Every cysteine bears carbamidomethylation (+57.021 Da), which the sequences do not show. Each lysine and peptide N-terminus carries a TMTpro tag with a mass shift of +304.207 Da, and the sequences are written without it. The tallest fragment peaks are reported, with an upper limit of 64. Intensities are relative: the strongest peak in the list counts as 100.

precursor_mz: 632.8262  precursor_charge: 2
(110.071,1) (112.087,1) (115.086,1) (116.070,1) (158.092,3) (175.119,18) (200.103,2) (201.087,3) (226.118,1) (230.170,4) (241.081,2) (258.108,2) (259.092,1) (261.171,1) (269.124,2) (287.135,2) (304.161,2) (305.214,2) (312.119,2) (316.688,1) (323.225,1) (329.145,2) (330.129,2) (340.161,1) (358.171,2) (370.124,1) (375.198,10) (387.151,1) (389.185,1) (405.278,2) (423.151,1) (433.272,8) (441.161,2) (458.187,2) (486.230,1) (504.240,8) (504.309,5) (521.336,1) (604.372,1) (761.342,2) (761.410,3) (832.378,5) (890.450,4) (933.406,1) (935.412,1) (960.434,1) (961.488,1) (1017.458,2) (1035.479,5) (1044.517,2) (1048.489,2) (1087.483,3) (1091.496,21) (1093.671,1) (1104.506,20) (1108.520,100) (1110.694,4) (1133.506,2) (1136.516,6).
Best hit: QAQEEAER
Match confidence: 99%
Mods: only the fixed ones; Error: -0.1 ppm; Cleavages seen: 6 of 7; Residues the ladder does not order: Q3-E4
Interpreted peaks: 112.09 -> immonium R-NH3; 158.09 -> y1-NH3; 175.12 -> y1; 287.14 -> y2-NH3; 304.16 -> y2; 305.21 -> intact tag; 312.12 -> internal EEA-H2O; 329.15 -> internal AQE; 330.13 -> internal EEA; 358.17 -> y3-NH3; 375.20 -> y3; 387.15 -> internal QEE; 405.28 -> a1; 433.27 -> b1; 458.19 -> internal AQEE; 486.23 -> y4-H2O; 504.24 -> y4; 504.31 -> b2; 604.37 -> a3; 761.34 -> y6; 761.41 -> b4; 832.38 -> y7; 890.45 -> b5; 961.49 -> b6

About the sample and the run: This sample is of Mus musculus origin. Conditions of this sample: material: chondrocytes; extract: total protein (unenriched); fraction: 05. Digestion protease: trypsin. Recorded on Orbitrap Fusion Lumos.